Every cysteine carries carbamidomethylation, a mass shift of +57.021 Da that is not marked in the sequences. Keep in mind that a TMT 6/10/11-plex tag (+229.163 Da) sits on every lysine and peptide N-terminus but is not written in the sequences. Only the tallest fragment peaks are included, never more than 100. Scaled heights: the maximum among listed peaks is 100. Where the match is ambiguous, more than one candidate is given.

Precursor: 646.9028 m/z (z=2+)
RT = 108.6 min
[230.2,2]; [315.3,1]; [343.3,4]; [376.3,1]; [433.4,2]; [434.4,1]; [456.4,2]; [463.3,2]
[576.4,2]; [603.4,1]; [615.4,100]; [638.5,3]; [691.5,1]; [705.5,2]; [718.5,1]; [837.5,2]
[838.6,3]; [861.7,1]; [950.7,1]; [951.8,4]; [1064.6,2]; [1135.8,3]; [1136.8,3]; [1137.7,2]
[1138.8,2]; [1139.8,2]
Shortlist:
1) LIFQEGK (0.75)
2) other (0.25)
Precursor neutral mass: 1291.791 Da
Matched peaks: y1 (376.3) | y2 (433.4) | b1 (343.3) | b2 (456.4) | b3 (603.4) | a1 (315.3)

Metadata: The sample under study is from Homo sapiens. The sample: run type: fraction series; strain: Jurkat; material: cells; health: T-cell acute lymphoblastic leukemia cell line; time: 4 hours; tmt channels: vehicle (DMSO) x3, ALV1 1 µM, ALV2 1 µM; fraction: 20. Proteins were subjected to digestion with trypsin. Instrument used: Orbitrap Fusion Lumos. Fragmentation used: CID. The fragment scans are low resolution (about ±0.5 m/z).